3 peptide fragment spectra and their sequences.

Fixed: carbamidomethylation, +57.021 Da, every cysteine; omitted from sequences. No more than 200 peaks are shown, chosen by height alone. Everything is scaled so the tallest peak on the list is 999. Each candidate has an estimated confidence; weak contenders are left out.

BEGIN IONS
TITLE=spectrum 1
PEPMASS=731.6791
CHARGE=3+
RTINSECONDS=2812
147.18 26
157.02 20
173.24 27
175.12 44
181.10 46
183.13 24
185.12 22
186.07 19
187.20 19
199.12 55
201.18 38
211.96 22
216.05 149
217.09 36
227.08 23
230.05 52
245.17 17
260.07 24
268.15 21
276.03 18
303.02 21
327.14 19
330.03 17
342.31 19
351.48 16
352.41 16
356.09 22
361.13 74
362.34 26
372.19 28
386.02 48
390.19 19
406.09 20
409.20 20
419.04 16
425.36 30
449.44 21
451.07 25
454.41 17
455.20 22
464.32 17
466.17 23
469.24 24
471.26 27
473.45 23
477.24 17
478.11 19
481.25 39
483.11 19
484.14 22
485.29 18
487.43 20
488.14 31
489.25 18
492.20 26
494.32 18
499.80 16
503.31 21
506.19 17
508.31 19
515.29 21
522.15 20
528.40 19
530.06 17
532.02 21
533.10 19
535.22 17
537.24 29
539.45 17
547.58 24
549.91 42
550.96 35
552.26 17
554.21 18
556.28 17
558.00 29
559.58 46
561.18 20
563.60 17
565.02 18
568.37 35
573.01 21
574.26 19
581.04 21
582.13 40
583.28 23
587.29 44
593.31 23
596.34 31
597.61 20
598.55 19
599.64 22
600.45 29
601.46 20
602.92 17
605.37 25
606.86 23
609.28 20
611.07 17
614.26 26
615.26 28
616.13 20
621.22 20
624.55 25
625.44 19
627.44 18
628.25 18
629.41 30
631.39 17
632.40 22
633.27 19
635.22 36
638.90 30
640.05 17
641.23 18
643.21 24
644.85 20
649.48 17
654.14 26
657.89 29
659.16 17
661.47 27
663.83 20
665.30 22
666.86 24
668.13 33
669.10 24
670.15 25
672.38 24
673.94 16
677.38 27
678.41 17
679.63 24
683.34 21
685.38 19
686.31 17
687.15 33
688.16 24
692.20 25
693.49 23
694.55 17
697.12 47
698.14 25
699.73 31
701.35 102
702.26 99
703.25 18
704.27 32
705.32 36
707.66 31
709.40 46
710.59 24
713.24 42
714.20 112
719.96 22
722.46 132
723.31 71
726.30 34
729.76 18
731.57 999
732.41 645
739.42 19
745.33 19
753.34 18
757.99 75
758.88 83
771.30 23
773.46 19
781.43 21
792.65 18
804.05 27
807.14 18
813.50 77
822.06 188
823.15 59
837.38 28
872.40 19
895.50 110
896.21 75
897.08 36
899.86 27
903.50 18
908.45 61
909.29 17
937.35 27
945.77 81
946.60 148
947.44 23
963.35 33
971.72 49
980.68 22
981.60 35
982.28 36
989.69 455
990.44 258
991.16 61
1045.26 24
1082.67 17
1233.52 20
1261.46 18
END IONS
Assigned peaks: 175.12: y1 +R, 361.13: y2 +W, 181.10: y2++, 587.29: y4 +PE, 872.40: y6 +RE, 549.91: y8++ +PE, 701.35: y11++ +SSE, 757.99: y12++ +L, 822.06: y13++ +Q, 895.50: y14++ +F, 945.77: y15++ +T, 989.69: y16++ +S, 216.05: b2 +SQ, 199.12: b2-NH3, 386.02: b4-H2O
Top hit: SQSTFQLSSEPEREPEWR
P(correct): 0.99
Formula: C94H141N27O34; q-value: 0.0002

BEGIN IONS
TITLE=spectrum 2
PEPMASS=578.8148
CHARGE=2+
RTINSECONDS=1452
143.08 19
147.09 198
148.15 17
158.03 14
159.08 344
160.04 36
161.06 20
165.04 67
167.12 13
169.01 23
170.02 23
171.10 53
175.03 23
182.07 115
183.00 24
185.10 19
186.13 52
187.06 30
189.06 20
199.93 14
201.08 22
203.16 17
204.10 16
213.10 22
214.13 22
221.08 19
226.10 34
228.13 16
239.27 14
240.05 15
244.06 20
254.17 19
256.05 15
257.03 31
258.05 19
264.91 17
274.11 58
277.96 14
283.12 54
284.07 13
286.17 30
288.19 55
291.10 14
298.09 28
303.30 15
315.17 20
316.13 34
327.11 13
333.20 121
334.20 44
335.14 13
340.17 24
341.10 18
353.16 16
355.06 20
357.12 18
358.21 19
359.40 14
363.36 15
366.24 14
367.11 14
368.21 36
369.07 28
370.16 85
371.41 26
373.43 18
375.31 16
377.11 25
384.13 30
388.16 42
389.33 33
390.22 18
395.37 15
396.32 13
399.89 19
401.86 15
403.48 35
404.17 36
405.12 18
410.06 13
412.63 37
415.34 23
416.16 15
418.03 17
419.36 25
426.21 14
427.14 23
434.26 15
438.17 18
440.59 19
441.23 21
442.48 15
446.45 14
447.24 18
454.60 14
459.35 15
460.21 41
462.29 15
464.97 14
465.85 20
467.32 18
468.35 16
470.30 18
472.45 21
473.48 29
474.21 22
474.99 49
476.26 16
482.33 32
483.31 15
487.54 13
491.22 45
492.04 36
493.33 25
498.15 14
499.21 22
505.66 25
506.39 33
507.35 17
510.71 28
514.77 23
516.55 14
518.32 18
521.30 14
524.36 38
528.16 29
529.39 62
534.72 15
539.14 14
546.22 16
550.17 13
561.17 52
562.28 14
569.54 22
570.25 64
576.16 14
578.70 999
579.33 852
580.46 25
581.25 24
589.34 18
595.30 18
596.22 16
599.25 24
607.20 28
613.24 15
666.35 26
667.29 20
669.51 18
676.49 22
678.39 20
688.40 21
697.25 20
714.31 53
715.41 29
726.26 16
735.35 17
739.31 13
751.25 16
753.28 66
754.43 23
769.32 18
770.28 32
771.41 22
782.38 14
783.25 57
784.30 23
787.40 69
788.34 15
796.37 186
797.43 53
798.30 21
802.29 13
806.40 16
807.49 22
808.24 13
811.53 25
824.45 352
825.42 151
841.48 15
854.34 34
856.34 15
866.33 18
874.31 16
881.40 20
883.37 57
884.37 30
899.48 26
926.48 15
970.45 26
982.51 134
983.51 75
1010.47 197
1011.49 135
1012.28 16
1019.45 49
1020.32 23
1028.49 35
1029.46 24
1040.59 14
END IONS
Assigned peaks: 147.09: y1 +K, 333.20: y2 +W, 404.17: y3 +A, 491.22: y4 +S, 787.40: y7 +PQA, 529.39: y9++ +NR, 370.16: b3 +VNR, 467.32: b4 +P, 595.30: b5 +Q, 666.35: b6 +A, 753.28: b7 +S, 824.45: b8 +A, 1010.47: b9 +W, 316.13: y2-NH3, 353.16: b3-NH3, 735.35: b7-H2O, 806.40: b8-H2O, 186.13: a2, 159.08: W immonium, 754.43: b7 isotope, 788.34: y7 isotope, 825.42: b8 isotope, 1011.49: b9 isotope
Top hit: VNRPQASAWK
P(correct): 0.99
Formula: C51H81N17O14; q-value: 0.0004

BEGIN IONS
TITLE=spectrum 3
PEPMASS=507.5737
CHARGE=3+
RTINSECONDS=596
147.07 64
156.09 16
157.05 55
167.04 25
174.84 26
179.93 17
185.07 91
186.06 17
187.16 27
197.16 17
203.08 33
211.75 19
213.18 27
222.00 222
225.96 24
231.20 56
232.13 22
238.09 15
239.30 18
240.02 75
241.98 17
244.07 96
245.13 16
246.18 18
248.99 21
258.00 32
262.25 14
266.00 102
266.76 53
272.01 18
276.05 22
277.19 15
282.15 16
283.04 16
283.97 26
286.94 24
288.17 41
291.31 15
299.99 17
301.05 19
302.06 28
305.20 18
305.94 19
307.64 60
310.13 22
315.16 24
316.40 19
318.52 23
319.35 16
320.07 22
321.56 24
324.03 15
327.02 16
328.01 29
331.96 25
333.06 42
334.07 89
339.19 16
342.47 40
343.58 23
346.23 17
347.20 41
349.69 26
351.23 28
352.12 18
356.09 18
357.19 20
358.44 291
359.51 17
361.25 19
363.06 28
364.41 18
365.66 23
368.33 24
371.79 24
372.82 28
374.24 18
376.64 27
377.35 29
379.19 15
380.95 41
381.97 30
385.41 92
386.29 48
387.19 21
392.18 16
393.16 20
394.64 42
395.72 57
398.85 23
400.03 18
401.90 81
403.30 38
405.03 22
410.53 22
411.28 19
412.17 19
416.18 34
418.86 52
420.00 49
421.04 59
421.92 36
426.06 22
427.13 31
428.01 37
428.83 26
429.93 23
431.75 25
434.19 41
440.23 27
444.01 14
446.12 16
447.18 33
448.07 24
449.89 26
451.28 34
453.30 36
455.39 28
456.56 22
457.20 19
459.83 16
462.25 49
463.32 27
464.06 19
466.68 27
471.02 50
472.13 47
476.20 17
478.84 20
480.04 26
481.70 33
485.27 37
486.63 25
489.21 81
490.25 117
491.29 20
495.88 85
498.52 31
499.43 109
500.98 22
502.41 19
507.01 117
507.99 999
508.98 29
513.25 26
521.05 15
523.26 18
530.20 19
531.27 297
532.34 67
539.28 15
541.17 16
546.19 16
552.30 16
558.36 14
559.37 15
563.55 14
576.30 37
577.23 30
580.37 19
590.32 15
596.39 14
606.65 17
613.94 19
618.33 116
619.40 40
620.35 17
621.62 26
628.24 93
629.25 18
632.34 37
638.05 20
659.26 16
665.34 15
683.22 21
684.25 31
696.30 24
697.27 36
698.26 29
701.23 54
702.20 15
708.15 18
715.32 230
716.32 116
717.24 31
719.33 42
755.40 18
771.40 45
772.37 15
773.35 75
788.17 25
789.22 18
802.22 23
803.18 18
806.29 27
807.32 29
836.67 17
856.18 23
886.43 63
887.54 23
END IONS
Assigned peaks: 147.07: y1 +K, 276.05: y2 +E, 347.20: y3 +A, 434.19: y4 +S, 531.27: y5 +P, 618.33: y6 +S, 715.32: y7 +P, 358.44: y7++, 401.90: y8++ +S, 231.20: b2 +TE, 632.34: b6, 719.33: b7 +S, 806.29: b8 +S, 495.88: b10++ +PS, 203.08: a2, 532.34: y5 isotope, 619.40: y6 isotope, 716.32: y7 isotope
Top hit: TEKGESSSPSPSAEK
P(correct): 0.99
Formula: C61H101N17O28; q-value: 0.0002

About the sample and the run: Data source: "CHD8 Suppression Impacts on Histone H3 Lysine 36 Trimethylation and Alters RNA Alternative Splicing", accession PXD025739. The sample was obtained from Homo sapiens. Recorded for this sample: strain: iPSC-derived neural progenitor line GM8330-8; material: nuclear fraction; treatment: CHD8 immunoprecipitation (antibody NB100-60417, N-terminal); extract: co-immunoprecipitate, in-gel trypsin digest. The peptides come from proteins digested with trypsin. Which instrument and fragmentation? Orbitrap Fusion and HCD. Fragment masses are of low resolution, good to about 0.5 m/z.